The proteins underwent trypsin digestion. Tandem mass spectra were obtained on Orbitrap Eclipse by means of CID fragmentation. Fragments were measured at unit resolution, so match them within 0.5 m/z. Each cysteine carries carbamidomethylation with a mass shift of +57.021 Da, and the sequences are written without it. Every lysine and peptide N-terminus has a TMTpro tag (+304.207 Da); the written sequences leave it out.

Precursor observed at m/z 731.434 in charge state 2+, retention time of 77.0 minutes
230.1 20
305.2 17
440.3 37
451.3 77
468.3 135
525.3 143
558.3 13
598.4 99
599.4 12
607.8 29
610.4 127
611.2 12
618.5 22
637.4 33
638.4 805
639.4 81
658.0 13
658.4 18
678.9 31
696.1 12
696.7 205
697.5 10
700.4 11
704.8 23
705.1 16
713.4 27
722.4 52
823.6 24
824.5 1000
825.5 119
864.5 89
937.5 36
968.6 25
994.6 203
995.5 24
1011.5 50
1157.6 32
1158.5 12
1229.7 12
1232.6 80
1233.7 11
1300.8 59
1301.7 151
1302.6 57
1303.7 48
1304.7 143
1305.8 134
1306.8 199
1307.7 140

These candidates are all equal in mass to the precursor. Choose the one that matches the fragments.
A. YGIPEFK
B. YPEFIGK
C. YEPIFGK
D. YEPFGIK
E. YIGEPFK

Option A: YGIPEFK. The b and y ion matches total 10 for A, 4 for B, 4 for C, 4 for D and 8 for E.

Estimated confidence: almost certain, 99%
Fragment assignments: 824.5 [y4], 638.4 [b3], 994.6 [y6], 525.3 [b2], 468.3 [b1], 610.4 [a3], 825.5 [y4 isotope], 598.4 [y2], 864.5 [b5], 639.4 [b3 isotope], 451.3 [y1], 722.4 [parent-H2O^2+], 1011.5 [b6], 440.3 [a1], 937.5 [y5], 995.5 [y6 isotope], 599.4 [y2 isotope]